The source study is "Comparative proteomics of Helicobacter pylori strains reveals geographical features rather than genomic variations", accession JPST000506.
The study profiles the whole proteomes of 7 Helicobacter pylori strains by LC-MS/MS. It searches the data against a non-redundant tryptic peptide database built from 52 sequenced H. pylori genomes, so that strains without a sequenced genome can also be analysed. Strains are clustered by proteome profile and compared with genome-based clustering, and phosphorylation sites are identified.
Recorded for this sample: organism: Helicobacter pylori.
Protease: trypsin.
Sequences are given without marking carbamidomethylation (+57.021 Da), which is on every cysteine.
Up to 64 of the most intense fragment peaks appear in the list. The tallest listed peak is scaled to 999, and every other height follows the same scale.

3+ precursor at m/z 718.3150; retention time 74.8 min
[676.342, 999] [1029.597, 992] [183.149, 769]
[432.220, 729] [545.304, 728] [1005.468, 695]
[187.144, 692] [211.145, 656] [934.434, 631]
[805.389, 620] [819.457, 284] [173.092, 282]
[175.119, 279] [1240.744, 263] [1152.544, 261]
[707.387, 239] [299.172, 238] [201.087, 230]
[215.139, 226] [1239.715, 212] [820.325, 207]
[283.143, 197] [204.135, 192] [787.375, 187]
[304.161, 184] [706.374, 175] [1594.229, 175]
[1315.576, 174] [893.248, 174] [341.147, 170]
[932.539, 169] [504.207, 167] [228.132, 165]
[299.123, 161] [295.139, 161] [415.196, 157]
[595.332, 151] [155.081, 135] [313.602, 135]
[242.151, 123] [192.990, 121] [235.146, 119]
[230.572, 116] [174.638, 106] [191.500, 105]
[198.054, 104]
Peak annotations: 175.119 = y1 | 304.161 = y2 | 432.220 = y3 | 545.304 = y4 | 676.342 = y5 | 805.389 = y6 | 934.434 = y7 | 1005.468 = y8 | 1152.544 = y9 | 201.087 = b2 | 415.196 = y3-NH3 | 787.375 = y6-H2O | 341.147 = b4-H2O | 504.207 = b5-H2O | 820.325 = b8-H2O | 173.092 = a2 | 242.151 = int(LQ)
Top candidate: EATGYGCVYFAEEMLQER, probability 99%
PTMs: only the fixed ones
Theoretical neutral mass: 2151.9241 Da
Explained intensity: 47%
Protein match: NADP-specific glutamate dehydrogenase (gdhA, P55990)
Position in protein: 205-222
Protein's organism: Helicobacter pylori
Stretches of unproven order: E1-A2, T3-Y9